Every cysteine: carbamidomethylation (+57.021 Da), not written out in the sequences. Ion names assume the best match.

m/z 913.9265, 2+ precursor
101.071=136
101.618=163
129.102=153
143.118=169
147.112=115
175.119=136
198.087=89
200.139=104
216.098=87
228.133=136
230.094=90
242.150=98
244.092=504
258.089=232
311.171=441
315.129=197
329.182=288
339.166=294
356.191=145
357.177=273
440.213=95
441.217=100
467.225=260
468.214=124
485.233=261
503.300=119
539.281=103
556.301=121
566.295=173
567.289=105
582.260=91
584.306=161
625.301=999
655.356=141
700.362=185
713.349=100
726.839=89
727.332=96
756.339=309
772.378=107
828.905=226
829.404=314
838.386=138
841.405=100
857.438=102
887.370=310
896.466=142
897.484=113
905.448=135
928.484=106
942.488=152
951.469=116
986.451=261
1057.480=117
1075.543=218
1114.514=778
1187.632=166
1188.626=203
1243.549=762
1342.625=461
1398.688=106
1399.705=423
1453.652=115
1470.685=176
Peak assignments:
147.112 y1
441.217 y3
625.301 y5
756.339 y6
887.370 y7
986.451 y8
1057.480 y9
1114.514 y10
1243.549 y11
1342.625 y12
1470.685 y13
244.092 b3
357.177 b4
485.233 b5
584.306 b6
713.349 b7
841.405 b9
129.102 y1-H2O
1453.652 y13-NH3
726.839 y13-H2O^2+
727.332 y13-NH3^2+
339.166 b4-H2O
467.225 b5-H2O
468.214 b5-NH3
566.295 b6-H2O
216.098 a3
329.182 a4
200.139 int QV-CO
228.133 int QV
242.150 int IQ
356.191 int GGIQ
101.071 Imm-Q
Suggested sequence: EGGIQVEGAVMMPSYMK
Estimated confidence: very high
Modified residues: none | Elemental formula: C78H127N19O25S3 | Monoisotopic mass: 1825.8413 Da | Precursor mass error: -1.5 ppm | Protein match: Trigger factor (tig, A0A414ZV32) | Position in protein: 183-199 | Taxon: Bacteroides intestinalis | Observed mass: 1825.838 Da | Stretches of unproven order: E1-G3, P13-S14, Y15-M16

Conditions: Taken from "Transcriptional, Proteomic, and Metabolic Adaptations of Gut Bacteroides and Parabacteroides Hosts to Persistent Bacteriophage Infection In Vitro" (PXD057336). Enzymatic digestion was performed using trypsin. The instrument was Orbitrap Exploris 480, and the fragmentation method was HCD.